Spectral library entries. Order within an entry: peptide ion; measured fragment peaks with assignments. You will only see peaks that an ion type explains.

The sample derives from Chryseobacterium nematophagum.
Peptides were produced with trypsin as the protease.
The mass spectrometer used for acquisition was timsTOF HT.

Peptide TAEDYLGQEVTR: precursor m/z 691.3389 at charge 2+
375.232: 6% = y3
417.163: 15% = b4
462.234: 5% = int YLGQ
479.179: 4% = int AEDY
504.281: 12% = y4
552.235: 13% = a5
562.216: 8% = b5-H2O
580.227: 12% = b5
632.333: 10% = y5
672.333: 6% = y6-NH3
682.814: 3% = precursor-NH3 2+
689.359: 100% = y6
802.440: 51% = y7
965.505: 15% = y8
1080.534: 32% = y9
1209.578: 19% = y10
Probability correct: 99%

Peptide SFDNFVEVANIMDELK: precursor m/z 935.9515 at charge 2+
464.176: 12% = b4
476.217: 11% = int DNFV
504.268: 20% = y4
594.218: 13% = b5-NH3
611.248: 65% = b5
617.299: 13% = y5-H2O
635.314: 26% = y5
692.312: 10% = b6-H2O
693.289: 52% = b6-NH3
710.324: 22% = b6
731.350: 9% = y6-NH3
748.402: 10% = y6
822.334: 30% = b7-NH3
839.358: 42% = b7
862.433: 58% = y7
920.400: 19% = b8-H2O
933.467: 75% = y8
938.416: 13% = b8
992.417: 9% = b9-NH3
1032.543: 61% = y9
1161.585: 100% = y10
1260.656: 39% = y11
Probability correct: 99%

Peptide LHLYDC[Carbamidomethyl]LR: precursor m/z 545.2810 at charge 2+
223.157: 3% = a2
251.150: 10% = b2
364.231: 5% = b3
392.179: 1% = int LYD
414.215: 1% = int HLY
431.203: 1% = y3-NH3
439.128: 3% = int YDC[Carbamidomethyl]
448.234: 15% = y3
529.244: 1% = int HLYD
563.260: 8% = y4
709.292: 1% = y5-NH3
726.324: 60% = y5
802.357: 1% = b6
839.408: 100% = y6
976.467: 31% = y7
1089.552: 7% = precursor
Probability correct: 99%

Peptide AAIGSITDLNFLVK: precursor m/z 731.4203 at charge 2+
382.205: 18% = b5-H2O
495.292: 18% = b6-H2O
506.332: 15% = y4
620.370: 21% = y5
686.898: 5% = y13-H2O 2+
722.416: 21% = precursor-H2O 2+
729.376: 6% = b8
733.451: 11% = y6
848.486: 38% = y7
932.505: 8% = y8-NH3
933.507: 9% = y8-NH3 isotope
949.536: 100% = y8
1062.617: 20% = y9
1132.634: 17% = y10-NH3
1149.654: 12% = y10
1206.675: 66% = y11
1301.763: 22% = y12-H2O
1319.747: 9% = y12
Probability correct: 99%

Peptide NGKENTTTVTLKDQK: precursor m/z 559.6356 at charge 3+
257.162: 6% = y2-H2O
258.146: 7% = y2-NH3
275.170: 7% = y2
372.187: 5% = y3-H2O
390.198: 13% = y3
429.210: 7% = b4
458.261: 16% = y8-NH3 2+
500.284: 5% = y4-H2O
501.267: 7% = y4-NH3
518.295: 34% = y4
543.253: 10% = b5
626.285: 13% = b6-H2O
631.377: 34% = y5
644.300: 18% = b6
689.363: 6% = y12 2+
693.351: 8% = b13-NH3 2+
714.414: 7% = y6-H2O
715.400: 7% = y6-NH3
727.331: 19% = b7-H2O
732.426: 100% = y6
745.347: 12% = b7
828.386: 40% = b8-H2O
829.372: 6% = b8-NH3
831.495: 41% = y7
846.395: 16% = b8
927.458: 7% = b9-H2O
932.543: 38% = y8
945.467: 6% = b9
1028.499: 10% = b10-H2O
1033.591: 9% = y9
1046.515: 7% = b10
1134.640: 4% = y10
1402.717: 24% = b13
1562.842: 21% = y14
1676.889: 35% = precursor
Probability correct: 99%